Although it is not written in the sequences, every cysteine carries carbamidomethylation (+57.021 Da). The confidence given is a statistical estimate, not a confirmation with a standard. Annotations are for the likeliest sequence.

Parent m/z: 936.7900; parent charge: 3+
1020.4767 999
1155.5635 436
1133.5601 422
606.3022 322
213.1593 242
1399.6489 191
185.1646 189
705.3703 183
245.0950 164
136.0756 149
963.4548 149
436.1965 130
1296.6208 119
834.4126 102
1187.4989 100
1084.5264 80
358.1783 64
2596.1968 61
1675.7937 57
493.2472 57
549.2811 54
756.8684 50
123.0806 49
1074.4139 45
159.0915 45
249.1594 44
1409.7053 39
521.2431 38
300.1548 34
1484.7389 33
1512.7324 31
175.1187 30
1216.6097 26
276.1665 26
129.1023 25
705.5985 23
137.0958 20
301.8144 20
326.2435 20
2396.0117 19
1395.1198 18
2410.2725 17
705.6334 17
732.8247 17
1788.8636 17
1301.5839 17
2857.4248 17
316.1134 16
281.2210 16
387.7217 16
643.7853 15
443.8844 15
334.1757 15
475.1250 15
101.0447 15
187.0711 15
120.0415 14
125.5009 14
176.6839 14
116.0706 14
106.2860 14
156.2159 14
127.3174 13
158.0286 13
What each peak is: 175.1187 y1+ +R, 276.1665 y2+ +T, 436.1965 y3+ +C, 549.2811 y4+ +I, 606.3022 y5+ +G, 705.3703 y6+ +V, 834.4126 y7+ +E, 963.4548 y8+ +E, 1020.4767 y9+ +G, 1133.5601 y10+ +I, 1296.6208 y11+ +Y, 1409.7053 y12+ +L, 2596.1968 y23+, 213.1593 b2+ +IV, 326.2435 b3+ +I, 1084.5264 b10+, 1155.5635 b11+ +A, 1399.6489 b13+ +PM(+15.99), 1512.7324 b14+ +L, 756.8684 b14++, 1675.7937 b15+ +Y, 185.1646 a2+, 1484.7389 a14+, 187.0711 int(GE), 245.0950 int(PM(+15.99)), 300.1548 int(IGE), 316.1134 int(EGE), 334.1757 int(YIG), 358.1783 int(PM(+15.99)L), 521.2431 int(PM(+15.99)LY), 136.0756 immonium Y
Proposed sequence: IVIGEGERDDAPM(+15.99)LYIGEEVGICTR [almost certain]
Calculated monoisotopic mass: 2807.3470 Da
Matched intensity: 85%
Bonds covered: 16 of 24
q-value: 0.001
Observed mass: 2807.348 Da

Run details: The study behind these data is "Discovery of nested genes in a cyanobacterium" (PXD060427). organism=Synechocystis sp. PCC 6803. Conditions of this sample: strain: PCC 6803; material: cells; genotype: wild type with plasmid pVZ322S expressing Slr1079-3xFLAG; treatment: bait: Slr1079-3xFLAG; time: 24 h after rhamnose induction; medium: CD medium (high-density cultivation); extract: anti-FLAG co-immunoprecipitation eluate. Peptides were produced with trypsin as the protease. The peptides were measured on Q Exactive HF. Where isotope peaks gave a fragment's charge, it was converted to its singly charged m/z.